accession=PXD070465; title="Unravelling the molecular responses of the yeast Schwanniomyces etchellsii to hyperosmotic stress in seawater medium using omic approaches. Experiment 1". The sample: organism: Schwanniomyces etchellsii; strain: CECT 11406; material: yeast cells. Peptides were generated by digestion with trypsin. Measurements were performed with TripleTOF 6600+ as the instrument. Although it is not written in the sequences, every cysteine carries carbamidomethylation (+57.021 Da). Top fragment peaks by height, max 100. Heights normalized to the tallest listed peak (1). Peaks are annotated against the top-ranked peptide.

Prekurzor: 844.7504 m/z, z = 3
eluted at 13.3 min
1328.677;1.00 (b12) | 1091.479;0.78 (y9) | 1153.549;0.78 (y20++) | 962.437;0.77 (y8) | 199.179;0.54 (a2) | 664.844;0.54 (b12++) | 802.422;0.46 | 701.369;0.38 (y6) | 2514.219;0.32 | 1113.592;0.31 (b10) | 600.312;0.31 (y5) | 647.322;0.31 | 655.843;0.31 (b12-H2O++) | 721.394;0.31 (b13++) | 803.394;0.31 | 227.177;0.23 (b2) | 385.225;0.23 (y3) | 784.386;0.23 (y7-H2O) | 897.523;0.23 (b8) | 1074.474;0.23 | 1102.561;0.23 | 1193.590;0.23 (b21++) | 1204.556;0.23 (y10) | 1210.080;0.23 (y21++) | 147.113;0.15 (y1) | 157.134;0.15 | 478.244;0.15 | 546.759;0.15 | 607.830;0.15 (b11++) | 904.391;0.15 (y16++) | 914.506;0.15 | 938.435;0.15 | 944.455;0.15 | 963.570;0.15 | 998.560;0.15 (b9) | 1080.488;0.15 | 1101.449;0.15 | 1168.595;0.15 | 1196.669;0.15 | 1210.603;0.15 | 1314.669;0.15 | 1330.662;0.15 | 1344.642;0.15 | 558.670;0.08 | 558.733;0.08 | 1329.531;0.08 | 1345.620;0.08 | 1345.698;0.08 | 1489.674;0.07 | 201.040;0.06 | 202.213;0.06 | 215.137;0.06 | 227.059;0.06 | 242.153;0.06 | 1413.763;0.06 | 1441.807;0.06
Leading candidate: ILTQIRGDTDTNIECTTSQHTK
Match probability: 99%
Formula: C103H174N32O40S
Mass error: +0.3 ppm
Cleavages seen: 14 of 21
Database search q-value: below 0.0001
Observed mass: 2531.229 Da